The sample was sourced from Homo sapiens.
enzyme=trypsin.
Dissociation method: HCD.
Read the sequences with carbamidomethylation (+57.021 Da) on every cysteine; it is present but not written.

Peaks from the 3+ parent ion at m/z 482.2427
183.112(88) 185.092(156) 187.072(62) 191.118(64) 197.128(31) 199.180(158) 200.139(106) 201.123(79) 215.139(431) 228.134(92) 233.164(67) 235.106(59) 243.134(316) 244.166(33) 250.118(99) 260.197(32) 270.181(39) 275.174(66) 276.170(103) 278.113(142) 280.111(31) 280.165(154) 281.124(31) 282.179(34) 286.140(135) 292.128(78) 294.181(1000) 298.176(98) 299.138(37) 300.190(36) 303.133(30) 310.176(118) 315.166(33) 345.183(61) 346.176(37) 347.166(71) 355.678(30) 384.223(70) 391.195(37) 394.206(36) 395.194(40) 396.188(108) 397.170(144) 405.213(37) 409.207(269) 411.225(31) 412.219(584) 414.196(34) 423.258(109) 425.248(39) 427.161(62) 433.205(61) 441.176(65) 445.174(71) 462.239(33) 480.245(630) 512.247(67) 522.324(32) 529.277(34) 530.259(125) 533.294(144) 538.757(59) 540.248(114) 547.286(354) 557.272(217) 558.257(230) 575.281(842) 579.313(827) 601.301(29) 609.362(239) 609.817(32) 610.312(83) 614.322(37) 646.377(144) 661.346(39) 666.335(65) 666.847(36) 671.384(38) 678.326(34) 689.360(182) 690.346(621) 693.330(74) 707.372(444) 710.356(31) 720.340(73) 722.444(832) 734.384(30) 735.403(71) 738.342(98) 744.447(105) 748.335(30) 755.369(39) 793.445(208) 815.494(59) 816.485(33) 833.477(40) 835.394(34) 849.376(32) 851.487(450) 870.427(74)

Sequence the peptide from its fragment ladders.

Precursor at m/z 482.2427 and 3+, hence neutral mass 1443.706 Da.

The y ladder begins at 19.018 (water plus a proton) and is read from the C-terminus:
y2 294.181: +275.163 = a gap that may be F + K (this step gives no order)
y3 409.207: +115.026 = D
y4 480.245: +71.038 = A
y5 579.313: +99.068 = V
y6 707.372: +128.059 = Q
y7 870.427: +163.055 = Y
The whole peptide (MH+) lies 574.29 above the last y ion, matching residues left unassigned

b ions: N-terminus first, starting mass one proton (1.007):
b2 185.092: +184.085 = a gap that may be P + S (this step gives no order)
b3 298.176: +113.084 = L/I
b4 412.219: +114.043 = N
b5 575.281: +163.062 = Y
b6 738.342: +163.061 = Y

These steps get as far as [gap 184.085]LNYYQVAD[gap 275.163], leaving the gaps open. L is written for L/I.

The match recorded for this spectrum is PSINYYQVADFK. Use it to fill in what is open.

PS weighs 184.085, for the gap of 184.085.
FK weighs 275.163, for the gap of 275.163.
The whole peptide comes to 1443.703 Da, against 1443.706 measured.

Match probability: 0.99
Assigned peaks: [(183.112, "int SI-H2O"), (185.092, "b2"), (187.072, "int AD"), (200.139, "int IN-CO"), (201.123, "int SI"), (228.134, "int IN"), (250.118, "int NY-CO"), (270.181, "a3"), (276.170, "y2-H2O"), (278.113, "int NY"), (280.165, "b3-H2O"), (286.140, "int VAD"), (292.128, "int YQ"), (294.181, "y2"), (298.176, "b3"), (315.166, "int SIN"), (345.183, "y6-H2O 2+"), (384.223, "a4"), (391.195, "y3-H2O"), (394.206, "b4-H2O"), (395.194, "b4-NH3"), (409.207, "y3"), (412.219, "b4"), (414.196, "int QVAD"), (433.205, "int VADF"), (441.176, "int NYY"), (480.245, "y4"), (547.286, "a5"), (557.272, "b5-H2O"), (558.257, "b5-NH3"), (575.281, "b5"), (579.313, "y5"), (689.360, "y6-H2O"), (690.346, "y6-NH3"), (707.372, "y6"), (720.340, "b6-H2O"), (738.342, "b6"), (849.376, "b7-NH3"), (870.427, "y7")]